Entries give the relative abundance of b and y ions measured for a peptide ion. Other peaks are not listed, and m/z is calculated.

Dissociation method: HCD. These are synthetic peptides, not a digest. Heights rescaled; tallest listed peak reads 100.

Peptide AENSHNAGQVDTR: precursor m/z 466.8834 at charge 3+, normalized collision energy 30
#1 (909.38 10) "b(9)"
#2 (860.42 26) "y(8)"
#3 (781.32 11) "b(8)"
#4 (746.38 23) "y(7)"
#5 (675.34 21) "y(6)"
#6 (664.30 10) "y(12)(2+)"
#7 (653.26 5) "b(6)"
#8 (618.32 11) "y(5)"
#9 (599.78 23) "y(11)(2+)"
#10 (542.76 4) "y(10)(2+)"
#11 (499.24 18) "y(9)(2+)"
#12 (490.26 27) "y(4)"
#13 (391.19 23) "y(3)"
#14 (327.14 4) "b(6)(2+)"
#15 (276.17 100) "y(2)"
#16 (201.09 29) "b(2)"
#17 (175.12 10) "y(1)"

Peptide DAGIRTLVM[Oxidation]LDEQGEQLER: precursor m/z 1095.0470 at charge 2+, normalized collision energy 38
#1 (1216.58 15) "y(10)"
#2 (1103.50 21) "y(9)"
#3 (1037.53 16) "y(18)(2+)"
#4 (988.47 100) "y(8)"
#5 (859.43 21) "y(7)"
#6 (826.48 21) "b(8)"
#7 (731.37 5) "y(6)"
#8 (545.30 33) "y(4)"
#9 (513.28 5) "b(5)"
#10 (417.25 6) "y(3)"
#11 (357.18 5) "b(4)"
#12 (244.09 29) "b(3)"
#13 (187.07 7) "b(2)"
#14 (175.12 78) "y(1)"

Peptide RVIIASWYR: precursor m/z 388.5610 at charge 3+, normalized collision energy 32
#1 (682.33 32) "y(5)"
#2 (640.41 5) "b(6)"
#3 (611.29 49) "y(4)"
#4 (553.38 21) "b(5)"
#5 (524.26 26) "y(3)"
#6 (482.34 57) "b(4)"
#7 (369.26 100) "b(3)"
#8 (338.18 42) "y(2)"
#9 (256.18 32) "b(2)"
#10 (175.12 75) "y(1)"

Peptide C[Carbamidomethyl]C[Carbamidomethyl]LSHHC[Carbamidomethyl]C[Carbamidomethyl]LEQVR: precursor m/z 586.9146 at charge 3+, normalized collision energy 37
#1 (1101.49 63) "y(8)"
#2 (964.43 100) "y(7)"
#3 (804.40 38) "y(6)"
#4 (719.84 33) "y(11)(2+)"
#5 (663.30 15) "y(10)(2+)"
#6 (644.37 31) "y(5)"
#7 (619.78 29) "y(9)(2+)"
#8 (551.25 86) "y(8)(2+)"
#9 (531.29 38) "y(4)"
#10 (434.15 10) "b(3)"
#11 (321.07 15) "b(2)"
#12 (175.12 62) "y(1)"

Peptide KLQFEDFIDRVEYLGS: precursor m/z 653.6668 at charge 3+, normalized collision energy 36
#1 (1136.56 2) "b(9)"
#2 (1051.54 1) "y(9)"
#3 (1021.54 3) "b(8)"
#4 (938.46 5) "y(8)"
#5 (927.48 8) "b(15)(2+)"
#6 (908.45 6) "b(7)"
#7 (898.96 16) "b(14)(2+)"
#8 (842.42 75) "b(13)(2+)"
#9 (823.43 1) "y(7)"
#10 (761.38 95) "b(6)"
#11 (760.89 100) "b(12)(2+)"
#12 (721.84 2) "y(12)(2+)"
#13 (696.37 10) "b(11)(2+)"
#14 (646.84 16) "b(10)(2+)"
#15 (646.36 5) "b(5)"
#16 (517.31 4) "b(4)"
#17 (439.22 2) "y(4)"
#18 (370.24 11) "b(3)"
#19 (242.19 11) "b(2)"
#20 (163.07 84) "y(2)"
#21 (106.05 82) "y(1)"

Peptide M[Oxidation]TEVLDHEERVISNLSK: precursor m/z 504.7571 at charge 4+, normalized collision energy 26
#1 (835.40 10) "b(14)(2+)"
#2 (819.94 6) "y(14)(2+)"
#3 (770.41 24) "y(13)(2+)"
#4 (713.87 19) "y(12)(2+)"
#5 (656.35 18) "y(11)(2+)"
#6 (623.66 48) "y(16)(3+)"
#7 (589.98 100) "y(15)(3+)"
#8 (587.82 21) "y(10)(2+)"
#9 (546.97 86) "y(14)(3+)"
#10 (523.30 12) "y(9)(2+)"
#11 (513.94 75) "y(13)(3+)"
#12 (476.25 19) "y(12)(3+)"
#13 (437.91 25) "y(11)(3+)"
#14 (249.09 12) "b(2)"
#15 (234.14 3) "y(2)"
#16 (147.11 22) "y(1)"

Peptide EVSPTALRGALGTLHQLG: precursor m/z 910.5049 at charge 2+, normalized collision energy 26
#1 (1503.83 10) "b(15)"
#2 (1366.77 28) "b(14)"
#3 (1253.68 9) "b(13)"
#4 (1095.62 9) "b(11)"
#5 (872.99 74) "b(17)(2+)"
#6 (816.45 100) "b(16)(2+)"
#7 (796.45 14) "y(16)(2+)"
#8 (752.93 32) "y(15)(2+)"
#9 (752.42 47) "b(15)(2+)"
#10 (725.39 6) "y(7)"
#11 (567.32 4) "y(5)"
#12 (454.24 16) "y(4)"
#13 (317.18 7) "y(3)"

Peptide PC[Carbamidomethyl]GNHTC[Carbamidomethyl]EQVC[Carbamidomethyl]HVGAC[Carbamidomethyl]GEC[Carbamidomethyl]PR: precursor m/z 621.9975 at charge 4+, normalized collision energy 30
#1 (1343.49 3) "b(11)"
#2 (1302.51 2) "y(11)"
#3 (1183.46 3) "b(10)"
#4 (1142.48 5) "y(10)"
#5 (1005.42 17) "y(9)"
#6 (960.38 6) "y(16)(2+)"
#7 (909.86 15) "y(15)(2+)"
#8 (906.36 100) "y(8)"
#9 (854.34 4) "b(15)(2+)"
#10 (849.33 11) "y(7)"
#11 (829.85 12) "y(14)(2+)"
#12 (818.82 2) "b(14)(2+)"
#13 (796.64 41) "y(20)(3+)"
#14 (778.30 22) "y(6)"
#15 (765.32 6) "y(13)(2+)"
#16 (743.30 15) "y(19)(3+)"
#17 (740.78 14) "b(12)(2+)"
#18 (701.29 8) "y(12)(2+)"
#19 (686.28 7) "y(17)(3+)"
#20 (685.26 2) "b(18)(3+)"
#21 (672.25 13) "b(11)(2+)"
#22 (667.26 2) "b(6)"
#23 (651.76 12) "y(11)(2+)"
#24 (640.59 4) "y(16)(3+)"
#25 (623.24 4) "b(16)(3+)"
#26 (592.23 16) "b(10)(2+)"
#27 (571.75 9) "y(10)(2+)"
#28 (569.90 6) "b(15)(3+)"
#29 (566.21 15) "b(5)"
#30 (561.24 4) "y(4)"
#31 (546.22 17) "b(14)(3+)"
#32 (542.70 22) "b(9)(2+)"
#33 (527.21 15) "b(13)(3+)"
#34 (503.22 11) "y(9)(2+)"
#35 (494.19 37) "b(12)(3+)"
#36 (478.67 5) "b(8)(2+)"
#37 (453.68 2) "y(8)(2+)"
#38 (432.20 10) "y(3)"
#39 (429.16 6) "b(4)"
#40 (425.17 4) "y(7)(2+)"
#41 (414.15 8) "b(7)(2+)"
#42 (389.65 5) "y(6)(2+)"
#43 (334.13 16) "b(6)(2+)"
#44 (283.61 15) "b(5)(2+)"
#45 (272.17 7) "y(2)"
#46 (258.09 10) "b(2)"
#47 (175.12 5) "y(1)"

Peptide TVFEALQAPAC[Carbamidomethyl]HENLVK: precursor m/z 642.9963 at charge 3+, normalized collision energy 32
#1 (1450.75 2) "y(13)"
#2 (1379.71 3) "y(12)"
#3 (1266.63 10) "y(11)"
#4 (1138.57 42) "y(10)"
#5 (1067.53 100) "y(9)"
#6 (970.48 7) "y(8)"
#7 (899.44 9) "y(7)"
#8 (863.93 16) "y(15)(2+)"
#9 (790.40 8) "y(14)(2+)"
#10 (739.41 9) "y(6)"
#11 (725.88 18) "y(13)(2+)"
#12 (690.36 15) "y(12)(2+)"
#13 (633.82 6) "y(11)(2+)"
#14 (602.35 6) "y(5)"
#15 (569.79 23) "y(10)(2+)"
#16 (548.27 3) "b(5)"
#17 (534.27 36) "y(9)(2+)"
#18 (485.74 2) "y(8)(2+)"
#19 (477.23 4) "b(4)"
#20 (473.31 5) "y(4)"
#21 (450.22 2) "y(7)(2+)"
#22 (359.27 2) "y(3)"
#23 (348.19 5) "b(3)"
#24 (246.18 10) "y(2)"
#25 (201.12 63) "b(2)"
#26 (147.11 15) "y(1)"

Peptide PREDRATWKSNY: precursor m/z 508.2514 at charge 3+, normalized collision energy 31
#1 (869.42 2) "y(7)"
#2 (697.33 2) "y(5)"
#3 (671.34 50) "b(11)(2+)"
#4 (635.30 3) "y(10)(2+)"
#5 (614.32 29) "b(10)(2+)"
#6 (570.80 100) "b(9)(2+)"
#7 (513.26 10) "y(8)(2+)"
#8 (511.25 4) "y(4)"
#9 (506.75 40) "b(8)(2+)"
#10 (498.23 23) "b(4)"
#11 (413.71 8) "b(7)(2+)"
#12 (383.20 13) "b(3)"
#13 (383.16 2) "y(3)"
#14 (363.19 2) "b(6)(2+)"
#15 (327.67 14) "b(5)(2+)"
#16 (296.12 13) "y(2)"
#17 (254.16 8) "b(2)"
#18 (182.08 43) "y(1)"